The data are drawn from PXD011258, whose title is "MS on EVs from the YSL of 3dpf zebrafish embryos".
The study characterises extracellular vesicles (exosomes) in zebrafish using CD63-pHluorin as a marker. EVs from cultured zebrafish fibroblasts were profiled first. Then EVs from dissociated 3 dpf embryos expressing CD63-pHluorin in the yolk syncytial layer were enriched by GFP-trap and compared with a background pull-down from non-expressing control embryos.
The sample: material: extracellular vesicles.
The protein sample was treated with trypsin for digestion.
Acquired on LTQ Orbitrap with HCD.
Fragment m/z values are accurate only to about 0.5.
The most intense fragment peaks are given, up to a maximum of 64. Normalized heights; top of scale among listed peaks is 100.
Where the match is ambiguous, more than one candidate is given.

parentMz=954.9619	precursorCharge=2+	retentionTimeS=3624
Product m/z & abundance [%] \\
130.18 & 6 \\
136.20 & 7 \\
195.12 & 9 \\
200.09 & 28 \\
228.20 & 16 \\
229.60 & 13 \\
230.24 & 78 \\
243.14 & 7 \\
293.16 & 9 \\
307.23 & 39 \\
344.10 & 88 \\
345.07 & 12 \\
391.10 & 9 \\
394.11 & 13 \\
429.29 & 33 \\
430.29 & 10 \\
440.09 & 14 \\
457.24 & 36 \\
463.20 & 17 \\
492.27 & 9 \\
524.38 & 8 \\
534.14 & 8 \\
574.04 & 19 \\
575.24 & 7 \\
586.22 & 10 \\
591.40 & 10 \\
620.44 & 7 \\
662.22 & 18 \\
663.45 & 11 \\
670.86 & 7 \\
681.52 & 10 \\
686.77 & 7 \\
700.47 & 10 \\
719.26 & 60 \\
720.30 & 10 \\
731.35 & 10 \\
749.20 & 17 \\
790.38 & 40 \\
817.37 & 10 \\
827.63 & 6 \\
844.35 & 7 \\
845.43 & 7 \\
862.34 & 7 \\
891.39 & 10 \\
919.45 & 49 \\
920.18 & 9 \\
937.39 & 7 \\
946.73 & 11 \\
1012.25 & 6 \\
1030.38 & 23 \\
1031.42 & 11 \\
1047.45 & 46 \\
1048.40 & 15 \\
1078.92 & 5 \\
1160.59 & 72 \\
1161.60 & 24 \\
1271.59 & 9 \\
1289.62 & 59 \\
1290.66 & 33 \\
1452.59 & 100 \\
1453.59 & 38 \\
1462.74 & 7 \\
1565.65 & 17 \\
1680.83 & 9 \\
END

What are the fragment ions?
307.23 is y2 +C(cam)K, 463.20 is y4 +GV, 591.40 is y5 +Q, 662.22 is y6 +A, 719.26 is y7 +G, 790.38 is y8 +A, 919.45 is y9 +E, 1047.45 is y10 +Q, 524.38 is y10^2+, 1160.59 is y11 +L, 1289.62 is y12 +E, 1452.59 is y13 +Y, 1565.65 is y14 +I, 230.24 is b2 +TQ, 344.10 is b3 +N, 457.24 is b4 +I, 620.44 is b5 +Y, 749.20 is b6 +E, 862.34 is b7 +L, 130.18 is y1-17, 1030.38 is y10-17, 1271.59 is y12-18, 440.09 is b4-17, 731.35 is b6-18, 844.35 is b7-18, 845.43 is b7-17, 429.29 is a4, 946.73 is prec-17^2+, 136.20 is imm(Y), 720.30 is y7 M+1, 1031.42 is y10-17 M+1, 1048.40 is y10 M+1, 1161.60 is y11 M+1, 1290.66 is y12 M+1, 1453.59 is y13 M+1

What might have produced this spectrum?
TQNIYELQEAGAQGVC(cam)K
P(correct): 99%

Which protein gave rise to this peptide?
Vitellogenin 2 (vtg2, Q1MTC4), residues 147 to 163.

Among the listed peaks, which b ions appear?
b2, b3, b4, b5, b6 and b7.

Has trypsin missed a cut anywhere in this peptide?
No, none.